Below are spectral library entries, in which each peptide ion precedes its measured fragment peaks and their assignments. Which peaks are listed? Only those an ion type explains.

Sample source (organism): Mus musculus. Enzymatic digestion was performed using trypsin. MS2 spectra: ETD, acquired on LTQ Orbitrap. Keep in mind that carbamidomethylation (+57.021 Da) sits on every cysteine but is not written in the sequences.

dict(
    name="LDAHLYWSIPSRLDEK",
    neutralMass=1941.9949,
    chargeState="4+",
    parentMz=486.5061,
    mz_values=np.array([131.094, 131.118, 246.144, 260.136, 317.181, 366.194, 375.163, 454.240, 458.737, 471.262, 488.247, 504.266, 514.778, 567.324, 607.321, 607.818, 650.837, 689.349, 728.888, 745.891, 785.430, 814.421, 814.922, 842.943, 849.939, 907.462, 916.467, 942.522, 1003.498, 1028.548, 1029.556, 1213.637, 1215.637, 1300.666, 1301.672, 1378.697, 1456.768, 1490.775, 1491.781, 1628.841, 1699.877, 1813.914]),
    intensity_values=np.array([0.28, 0.16, 0.15, 0.50, 0.26, 0.09, 0.51, 0.94, 0.12, 0.27, 0.59, 0.13, 0.87, 0.15, 0.08, 0.20, 0.60, 0.16, 0.65, 0.87, 0.69, 0.26, 0.29, 0.55, 0.24, 1.00, 0.76, 0.08, 0.25, 0.18, 0.38, 0.09, 0.09, 0.15, 0.20, 0.07, 0.06, 0.08, 0.37, 0.09, 0.06, 0.07]),
    label=["z1", "c1", "c2", "z2", "c3", "z6^2", "z3", "c4", "c7^2", "z8^2", "z4", "y4", "z9^2", "c5", "c10^2", "z10^2", "c11^2", "z11^2", "c12^2", "z12^2", "c13^2", "z13^2", "z13^2 M+1", "c14^2", "z14^2", "c15^2", "c7", "z8+1", "c8", "z9", "z9+1", "c10", "z10+1", "c11", "c11 M+1", "z11+1", "c12", "z12", "z12+1", "z13+1", "z14+1", "c15"]
)
P(correct): 99%

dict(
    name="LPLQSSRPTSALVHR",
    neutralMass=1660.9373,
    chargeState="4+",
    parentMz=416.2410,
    mz_values=np.array([159.100, 228.171, 296.159, 341.254, 469.312, 499.292, 510.794, 556.344, 578.326, 597.826, 643.376, 661.855, 684.403, 718.397, 718.899, 752.932, 1021.586]),
    intensity_values=np.array([1.00, 0.14, 0.16, 0.26, 0.14, 0.22, 0.59, 0.14, 0.29, 0.27, 0.49, 0.41, 0.19, 0.19, 0.20, 0.68, 0.26]),
    label=["z1", "c2", "z2", "c3", "c4", "c9^2", "z9^2", "c5", "c11^2", "z11^2", "c6", "z12^2", "c13^2", "z13^2", "z13^2 M+1", "c14^2", "z9+1"]
)
P(correct): 99%

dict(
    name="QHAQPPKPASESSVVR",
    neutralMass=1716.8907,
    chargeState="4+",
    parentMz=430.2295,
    mz_values=np.array([146.092, 159.100, 175.119, 258.169, 283.151, 354.188, 357.237, 444.269, 451.253, 460.287, 486.772, 522.284, 530.288, 531.300, 547.319, 594.809, 638.325, 660.343, 676.353, 681.841, 683.365, 718.884, 731.375, 731.877, 747.375, 763.393, 780.909, 787.413, 818.412, 901.499, 902.505, 931.482, 972.536, 1043.556, 1044.564, 1059.568, 1060.573, 1188.610, 1275.640, 1366.729, 1437.764, 1560.809]),
    intensity_values=np.array([0.05, 0.51, 0.05, 0.09, 0.13, 0.31, 0.10, 0.80, 0.40, 0.06, 0.38, 0.20, 0.41, 0.56, 0.05, 0.70, 0.97, 0.37, 0.25, 0.11, 0.32, 0.11, 0.08, 0.08, 0.30, 0.04, 1.00, 0.11, 0.31, 0.10, 0.11, 0.04, 0.07, 0.09, 0.10, 0.10, 0.11, 0.09, 0.09, 0.13, 0.06, 0.08]),
    label=["c1", "z1", "y1", "z2", "c2", "c3", "z3", "z4", "c8^2", "y4", "c9^2", "z10^2", "c10^2", "z5", "y5", "c11^2", "c12^2", "z6", "c6", "c13^2", "z13^2", "z14^2", "c14^2", "c14^2 M+1", "z7", "y7", "c15^2", "z15^2", "z8", "c8", "c8 M+1", "y9", "c9", "z10", "z10+1", "c10", "c10 M+1", "c11", "c12", "z13+1", "z14+1", "c15"]
)
P(correct): 99%

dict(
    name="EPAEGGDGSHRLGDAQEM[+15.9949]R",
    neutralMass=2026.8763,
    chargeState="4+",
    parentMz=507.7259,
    mz_values=np.array([159.100, 244.129, 306.135, 315.166, 435.177, 444.208, 451.196, 501.229, 538.256, 555.749, 558.251, 563.236, 606.786, 612.291, 634.272, 640.801, 650.296, 678.812, 698.315, 730.299, 733.833, 736.326, 749.299, 764.836, 793.347, 797.862, 806.321, 817.330, 857.868, 862.383, 893.386, 919.404, 935.423, 935.900, 954.389, 1076.512, 1213.570, 1280.594, 1472.650, 1529.671, 1586.692, 1715.734, 1786.770]),
    intensity_values=np.array([0.24, 0.24, 0.42, 0.47, 0.31, 0.38, 0.08, 0.34, 0.55, 0.54, 0.68, 0.21, 0.31, 0.18, 0.26, 1.00, 0.25, 0.16, 0.31, 0.19, 0.25, 0.77, 0.76, 0.35, 0.42, 0.39, 0.12, 0.28, 0.55, 0.72, 0.36, 0.41, 0.08, 0.61, 0.41, 0.17, 0.12, 0.08, 0.21, 0.10, 0.11, 0.15, 0.08]),
    label=["z1", "c2", "z2", "c3", "z3", "c4", "y3", "c5", "z9^2", "c11^2", "c6", "z4", "z10^2", "c12^2", "z5", "c13^2", "z11^2", "z12^2", "c14^2", "c8", "c15^2", "z13^2", "z6", "z14^2", "z15^2", "c16^2", "z7", "c9", "z16^2", "c17^2", "z17^2", "z8", "y8", "c18^2", "c10", "z9+1", "z10+1", "c13", "z13+1", "z14+1", "z15+1", "z16+1", "z17+1"]
)
P(correct): 99%

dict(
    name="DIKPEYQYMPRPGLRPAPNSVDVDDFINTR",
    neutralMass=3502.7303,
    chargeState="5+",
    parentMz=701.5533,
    mz_values=np.array([159.100, 260.148, 276.166, 374.190, 471.292, 600.334, 634.343, 741.717, 749.369, 763.398, 773.865, 776.735, 796.898, 809.758, 817.748, 853.439, 891.455, 900.442, 914.789, 919.465, 956.984, 957.486, 957.807, 980.016, 1012.156, 1044.530, 1054.518, 1078.491, 1082.538, 1087.207, 1177.561, 1264.591, 1282.612]),
    intensity_values=np.array([0.37, 1.00, 0.44, 0.53, 0.57, 0.72, 0.53, 0.61, 0.50, 0.49, 0.34, 0.50, 0.47, 0.34, 0.40, 0.84, 0.39, 0.80, 0.50, 0.66, 0.39, 0.55, 0.33, 0.41, 0.40, 0.48, 0.33, 0.39, 0.90, 0.34, 0.42, 0.38, 0.46]),
    label=["z1", "z2", "y2", "z3", "c4", "c5", "z5", "z20^3", "z6", "c6", "z14^2", "c20^3", "c13^2", "c21^3", "z22^3", "c14^2", "c7", "z16^2", "z24^3", "c24^3", "z17^2", "z17^2 M+1", "c25^3", "c16^2", "z26^3", "c27^3", "c8", "z9", "c28^3", "z28^3", "z10", "z11", "c10"]
)
P(correct): 99%